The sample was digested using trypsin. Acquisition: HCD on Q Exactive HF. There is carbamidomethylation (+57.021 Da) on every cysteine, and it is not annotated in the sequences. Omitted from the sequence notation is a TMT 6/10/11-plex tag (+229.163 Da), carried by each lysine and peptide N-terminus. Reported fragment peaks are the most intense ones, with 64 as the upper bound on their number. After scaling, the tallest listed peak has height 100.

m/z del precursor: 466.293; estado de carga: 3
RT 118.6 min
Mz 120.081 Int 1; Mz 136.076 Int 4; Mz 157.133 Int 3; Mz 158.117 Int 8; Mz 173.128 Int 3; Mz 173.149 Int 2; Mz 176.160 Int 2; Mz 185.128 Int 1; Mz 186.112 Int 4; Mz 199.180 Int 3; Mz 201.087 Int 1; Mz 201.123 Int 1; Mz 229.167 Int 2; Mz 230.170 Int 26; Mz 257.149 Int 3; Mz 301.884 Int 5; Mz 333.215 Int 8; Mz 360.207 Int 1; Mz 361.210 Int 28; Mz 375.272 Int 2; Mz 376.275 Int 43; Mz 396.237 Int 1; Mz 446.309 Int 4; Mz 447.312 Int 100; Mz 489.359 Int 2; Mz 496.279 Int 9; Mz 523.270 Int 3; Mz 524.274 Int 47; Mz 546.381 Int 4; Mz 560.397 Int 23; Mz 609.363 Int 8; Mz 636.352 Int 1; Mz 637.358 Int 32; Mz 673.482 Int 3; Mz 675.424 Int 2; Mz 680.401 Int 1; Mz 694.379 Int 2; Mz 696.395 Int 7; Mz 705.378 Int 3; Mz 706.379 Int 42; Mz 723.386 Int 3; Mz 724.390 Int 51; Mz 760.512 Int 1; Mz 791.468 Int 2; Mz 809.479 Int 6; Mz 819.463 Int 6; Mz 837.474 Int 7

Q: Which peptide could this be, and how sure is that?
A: MYLSLIAK (prob. 0.99)

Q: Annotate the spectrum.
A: 136.08 is imm. Y; 157.13 is internal-IA-CO; 173.13 is internal-LS-CO; 185.13 is internal-IA; 201.12 is internal-LS; 230.17 is tag ion; 333.22 is a1; 361.21 is b1; 376.28 is y1; 447.31 is y2; 496.28 is a2; 524.27 is b2; 560.40 is y3; 609.36 is a3; 637.36 is b3; 673.48 is y4; 696.40 is a4; 706.38 is b4-H2O; 724.39 is b4; 760.51 is y5; 809.48 is a5; 819.46 is b5-H2O; 837.47 is b5

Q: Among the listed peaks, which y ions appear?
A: y1, y2, y3, y4 and y5.

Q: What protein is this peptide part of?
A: Plakophilin-2 (Pkp2, Q9CQ73), residues 599 to 606.

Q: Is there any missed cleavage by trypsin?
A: No, none.

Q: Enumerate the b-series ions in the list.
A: b1, b2, b3, b4 and b5.